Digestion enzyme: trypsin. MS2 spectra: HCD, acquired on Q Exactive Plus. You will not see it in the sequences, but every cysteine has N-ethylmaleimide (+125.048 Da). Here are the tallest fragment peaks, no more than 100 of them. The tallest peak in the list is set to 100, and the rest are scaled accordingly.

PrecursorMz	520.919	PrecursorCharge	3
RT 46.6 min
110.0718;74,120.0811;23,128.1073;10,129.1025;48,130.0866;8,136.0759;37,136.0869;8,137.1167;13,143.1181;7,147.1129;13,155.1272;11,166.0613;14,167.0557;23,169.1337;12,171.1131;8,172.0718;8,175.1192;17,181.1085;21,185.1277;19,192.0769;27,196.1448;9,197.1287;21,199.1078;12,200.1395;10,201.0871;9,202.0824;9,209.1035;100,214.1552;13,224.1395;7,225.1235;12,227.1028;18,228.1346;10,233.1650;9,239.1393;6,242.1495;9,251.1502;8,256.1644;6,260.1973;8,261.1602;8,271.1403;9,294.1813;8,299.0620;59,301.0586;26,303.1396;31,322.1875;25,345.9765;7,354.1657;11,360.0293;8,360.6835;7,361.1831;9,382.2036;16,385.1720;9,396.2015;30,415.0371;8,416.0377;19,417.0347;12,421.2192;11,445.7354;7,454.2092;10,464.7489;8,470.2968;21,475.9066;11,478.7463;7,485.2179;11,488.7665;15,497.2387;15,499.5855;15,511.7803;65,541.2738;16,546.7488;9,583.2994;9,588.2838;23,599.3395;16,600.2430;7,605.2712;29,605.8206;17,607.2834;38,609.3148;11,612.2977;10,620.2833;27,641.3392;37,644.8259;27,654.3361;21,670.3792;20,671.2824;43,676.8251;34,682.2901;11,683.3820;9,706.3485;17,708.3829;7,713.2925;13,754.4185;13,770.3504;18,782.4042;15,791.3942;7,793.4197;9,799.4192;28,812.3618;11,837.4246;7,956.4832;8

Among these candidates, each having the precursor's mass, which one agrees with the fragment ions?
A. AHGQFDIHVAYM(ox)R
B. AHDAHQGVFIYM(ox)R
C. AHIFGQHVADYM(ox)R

Option C: AHIFGQHVADYM(ox)R. Matched b and y ion counts: 4 for A, 4 for B and 15 for C.

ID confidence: high, 99%
Ion assignments:
* 175.1192 = y(1)
* 485.2179 = y(3)
* 600.2430 = y(4)
* 671.2824 = y(5)
* 770.3504 = y(6)
* 454.2092 = y(7)^2
* 546.7488 = y(9)^2
* 620.2833 = y(10)^2
* 676.8251 = y(11)^2
* 497.2387 = y(12)^3
* 209.1035 = b(2)
* 322.1875 = b(3)
* 654.3361 = b(6)
* 791.3942 = b(7)
* 396.2015 = b(7)^2
* 445.7354 = b(8)^2
* 421.2192 = y(3)-CH4SO
* 607.2834 = y(5)-CH4SO
* 706.3485 = y(6)-CH4SO
* 588.2838 = y(10)-CH4SO^2
* 644.8259 = y(11)-CH4SO^2
* 181.1085 = a(2)
* 499.5855 = parent-CH4SO^3
* 110.0718 = immonium H
* 120.0811 = immonium F
* 136.0759 = immonium Y